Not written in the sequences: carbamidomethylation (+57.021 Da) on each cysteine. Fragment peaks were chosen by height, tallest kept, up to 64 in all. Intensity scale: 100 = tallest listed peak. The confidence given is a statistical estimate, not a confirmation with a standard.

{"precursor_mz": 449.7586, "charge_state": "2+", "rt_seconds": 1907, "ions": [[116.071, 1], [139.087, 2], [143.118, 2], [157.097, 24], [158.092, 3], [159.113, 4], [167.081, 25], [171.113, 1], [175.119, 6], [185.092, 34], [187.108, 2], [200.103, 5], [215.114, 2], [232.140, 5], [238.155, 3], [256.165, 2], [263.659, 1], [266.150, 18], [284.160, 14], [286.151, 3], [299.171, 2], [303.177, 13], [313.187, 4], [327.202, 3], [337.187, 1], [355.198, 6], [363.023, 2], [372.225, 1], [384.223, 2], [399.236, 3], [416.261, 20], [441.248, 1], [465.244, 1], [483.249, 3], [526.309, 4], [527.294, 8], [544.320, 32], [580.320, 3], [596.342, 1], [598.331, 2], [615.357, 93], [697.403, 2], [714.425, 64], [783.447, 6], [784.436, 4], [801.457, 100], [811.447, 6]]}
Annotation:
mz,ion
175.119,y1
232.140,y2
303.177,y3
416.261,y4
544.320,y5
615.357,y6
714.425,y7
801.457,y8
185.092,b2
284.160,b3
355.198,b4
596.342,b6
158.092,y1-NH3
215.114,y2-NH3
286.151,y3-NH3
399.236,y4-NH3
527.294,y5-NH3
598.331,y6-NH3
697.403,y7-NH3
783.447,y8-H2O
784.436,y8-NH3
167.081,b2-H2O
266.150,b3-H2O
337.187,b4-H2O
465.244,b5-H2O
157.097,a2
256.165,a3
327.202,a4
441.248,precursor-NH3(2+)
143.118,internal VA-CO
159.113,internal SV-CO
171.113,internal VA
187.108,internal SV
200.103,internal AQ
299.171,internal VAQ
313.187,internal AQL
384.223,internal AQLA
Call: PSVAQLAGR
Posterior probability: 99%
Formula: C38H67N13O12 | Precursor error: -0.6 ppm | Organism: Homo sapiens | Precursor neutral mass: 897.503 Da

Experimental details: The sample originates from Homo sapiens. The technique used to fragment the peptides was HCD.